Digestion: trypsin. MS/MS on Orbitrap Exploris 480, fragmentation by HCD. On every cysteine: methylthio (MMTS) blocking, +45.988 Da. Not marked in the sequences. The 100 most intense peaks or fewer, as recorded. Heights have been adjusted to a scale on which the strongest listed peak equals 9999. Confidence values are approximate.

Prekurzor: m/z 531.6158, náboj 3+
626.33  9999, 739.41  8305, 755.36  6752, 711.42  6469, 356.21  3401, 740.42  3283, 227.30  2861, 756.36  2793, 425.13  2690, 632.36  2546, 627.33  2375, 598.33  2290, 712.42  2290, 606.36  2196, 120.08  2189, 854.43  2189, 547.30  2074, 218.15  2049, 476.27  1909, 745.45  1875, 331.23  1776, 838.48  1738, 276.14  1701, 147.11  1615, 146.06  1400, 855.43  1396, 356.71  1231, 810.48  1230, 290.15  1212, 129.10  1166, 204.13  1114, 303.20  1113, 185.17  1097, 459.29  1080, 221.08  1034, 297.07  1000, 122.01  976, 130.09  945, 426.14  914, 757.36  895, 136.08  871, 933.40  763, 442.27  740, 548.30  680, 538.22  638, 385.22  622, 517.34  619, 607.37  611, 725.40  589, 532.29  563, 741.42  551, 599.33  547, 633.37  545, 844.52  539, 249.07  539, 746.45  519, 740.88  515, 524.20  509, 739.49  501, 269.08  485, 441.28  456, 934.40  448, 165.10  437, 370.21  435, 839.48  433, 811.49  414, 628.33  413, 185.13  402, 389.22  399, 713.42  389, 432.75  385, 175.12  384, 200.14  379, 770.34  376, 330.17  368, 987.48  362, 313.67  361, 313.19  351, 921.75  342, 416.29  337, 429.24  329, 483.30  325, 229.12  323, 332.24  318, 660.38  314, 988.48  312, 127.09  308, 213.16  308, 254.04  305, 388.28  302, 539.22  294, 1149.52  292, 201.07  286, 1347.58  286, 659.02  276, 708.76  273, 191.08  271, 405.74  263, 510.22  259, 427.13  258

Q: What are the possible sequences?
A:
#1 IDRPSGIVCFQIAK: 99%

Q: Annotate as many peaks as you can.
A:
626.33 → b_6
739.41 → b_7
755.36 → y_6
711.42 → a_7
740.42 → b_7 M+1
756.36 → y_6 M+1
425.13 → int CFQ
627.33 → b_6 M+1
598.33 → a_6
712.42 → a_7 M+1
606.36 → y_5
120.08 → Imm-F
854.43 → y_7
218.15 → y_2
331.23 → y_3
838.48 → b_8
276.14 → int FQ
147.11 → y_1
855.43 → y_7 M+1
810.48 → a_8
129.10 → y_1-H2O
185.17 → int IV-CO
459.29 → y_4
221.08 → int VC-CO
297.07 → int CF
130.09 → y_1-NH3
426.14 → int CFQ M+1
757.36 → y_6 M+2
442.27 → y_4-NH3
538.22 → int CFQI
385.22 → b_3
607.37 → y_5 M+1
741.42 → b_7 M+2
599.33 → a_6 M+1
249.07 → int VC
524.20 → int VCFQ
269.08 → int CF-CO
441.28 → y_4-H2O
370.21 → b_7++
839.48 → b_8 M+1
811.49 → a_8 M+1
628.33 → b_6 M+2
185.13 → int IA
389.22 → int FQI
713.42 → a_7 M+2
200.14 → y_2-H2O
987.48 → b_9
313.67 → b_6++
313.19 → int QIA
229.12 → b_2
332.24 → y_3 M+1
988.48 → b_9 M+1
213.16 → int IV
539.22 → int CFQI M+1

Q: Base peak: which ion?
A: m/z 626.33 is assigned as b_6, that is, the first 6 residues (IDRPSG), charge 1+.

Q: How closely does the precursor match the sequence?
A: Calculated m/z 531.6144 implies an error of +2.6 ppm.

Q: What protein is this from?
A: 26S proteasome non-ATPase regulatory subunit 12 homolog A (RPN5A, Q9FIB6), residues 389 to 402; the same sequence is also encoded elsewhere (other genes: 1).